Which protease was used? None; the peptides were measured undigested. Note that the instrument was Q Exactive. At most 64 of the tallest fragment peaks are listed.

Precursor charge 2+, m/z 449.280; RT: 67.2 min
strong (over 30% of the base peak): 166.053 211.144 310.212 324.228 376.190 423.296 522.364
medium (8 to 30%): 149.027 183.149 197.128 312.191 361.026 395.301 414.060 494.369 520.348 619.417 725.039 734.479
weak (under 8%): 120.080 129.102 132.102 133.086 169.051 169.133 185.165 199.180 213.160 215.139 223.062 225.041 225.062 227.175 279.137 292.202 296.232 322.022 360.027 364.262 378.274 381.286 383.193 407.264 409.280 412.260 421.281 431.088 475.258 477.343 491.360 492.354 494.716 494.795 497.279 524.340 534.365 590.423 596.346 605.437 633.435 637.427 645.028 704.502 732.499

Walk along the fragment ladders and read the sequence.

Precursor at m/z 449.280 and 2+, hence neutral mass 896.545 Da.

y ions: C-terminus first, starting mass water plus a proton (19.018):
y1 166.053: +147.035 = M(+15.99)
y2 279.137: +113.084 = L/I
y3 376.190: +97.053 = P
y4 475.258: +99.068 = V
MH+ exceeds the last y ion by 422.29, corresponding to a stretch of undetermined residues

b series from the N-terminal end, starting value H+ (1.007):
b2 197.128: +196.121 = a gap that could be P + V
b3 310.212: +113.084 = L/I
b4 423.296: +113.084 = L/I
b5 522.364: +99.068 = V
b6 619.417: +97.053 = P
b7 732.499: +113.082 = L/I
Subtracting water and the last b ion from MH+: 147.04 = M(+15.99)

That gives {196.121}LLVPLM[Oxidation]; these steps do not settle the rest. Any L could be I.

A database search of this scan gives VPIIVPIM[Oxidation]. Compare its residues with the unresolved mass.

Gap 196.121 -> VP (196.121)
Calculated mass 896.541 Da; observed 896.545 Da.

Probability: 0.99
Assigned peaks:
  166.053 y1
  169.133 a2
  183.149 int PI-CO
  185.165 int IV-CO
  197.128 b2
  199.180 int II-CO
  211.144 int PI
  213.160 int IV
  215.139 y2-CH4SO
  227.175 int II
  279.137 y2
  292.202 b3-H2O
  310.212 b3
  312.191 y3-CH4SO
  324.228 int PII
  376.190 y3
  395.301 a4
  423.296 b4
  475.258 y4
  494.369 a5
  520.348 int PIIVP
  522.364 b5
  524.340 y5-CH4SO
  619.417 b6
  633.435 int PIIVPI
  637.427 y6-CH4SO
  704.502 a7
  732.499 b7
  734.479 y7-CH4SO